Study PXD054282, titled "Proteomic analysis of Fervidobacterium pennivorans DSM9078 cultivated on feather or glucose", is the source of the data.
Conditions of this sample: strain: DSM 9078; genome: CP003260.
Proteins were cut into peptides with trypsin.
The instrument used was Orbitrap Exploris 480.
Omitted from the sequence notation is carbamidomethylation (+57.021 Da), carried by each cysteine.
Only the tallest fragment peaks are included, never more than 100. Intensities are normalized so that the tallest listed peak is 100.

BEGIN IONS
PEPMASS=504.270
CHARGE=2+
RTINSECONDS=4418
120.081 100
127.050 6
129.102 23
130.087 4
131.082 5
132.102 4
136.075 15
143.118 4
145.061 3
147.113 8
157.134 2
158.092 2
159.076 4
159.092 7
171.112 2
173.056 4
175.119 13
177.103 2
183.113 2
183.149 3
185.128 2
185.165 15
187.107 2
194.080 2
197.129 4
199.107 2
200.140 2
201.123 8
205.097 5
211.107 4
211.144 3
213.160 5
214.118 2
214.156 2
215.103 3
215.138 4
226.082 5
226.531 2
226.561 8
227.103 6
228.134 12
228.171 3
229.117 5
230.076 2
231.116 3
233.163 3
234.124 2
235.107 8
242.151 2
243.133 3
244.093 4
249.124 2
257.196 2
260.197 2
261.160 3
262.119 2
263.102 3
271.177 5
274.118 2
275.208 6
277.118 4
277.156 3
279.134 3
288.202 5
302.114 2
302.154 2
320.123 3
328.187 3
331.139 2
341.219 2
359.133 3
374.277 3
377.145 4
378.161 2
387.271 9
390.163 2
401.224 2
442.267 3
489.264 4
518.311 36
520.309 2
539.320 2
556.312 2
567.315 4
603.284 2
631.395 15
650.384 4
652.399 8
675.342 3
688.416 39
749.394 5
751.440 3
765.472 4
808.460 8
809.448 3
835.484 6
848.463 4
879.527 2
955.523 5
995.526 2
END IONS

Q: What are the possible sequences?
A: GDFGIMVIR
How sure: 99%

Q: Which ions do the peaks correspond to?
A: imm(F) (120.081), y6 (688.416), y4 (518.311), internal-VI-CO (185.165), y5 (631.395), y1 (175.119), y3 (387.271), internal-DF-CO (235.107), y7 (835.484), y2-NH3 (271.177), y2 (288.202), internal-VI (213.160), internal-FG (205.097), b2 (173.056), b4 (377.145), internal-GI-CO (143.118), b3 (320.123), internal-DF (263.102), b4-H2O (359.133), a2 (145.061), internal-MV (231.116), y1-NH3 (158.092), internal-GIM (302.154), internal-GI (171.112), b3-H2O (302.114), internal-FG-CO (177.103), internal-GIMV (401.224)
Probable co-eluting peptide: VQLVDFGTFEVKK/3 at m/z 503.95, with y1 (147.113), b2 (228.134), y2 (275.208), b3 (341.219), y3 (374.277), y5 (650.384), y7 (808.460), y8 (955.523)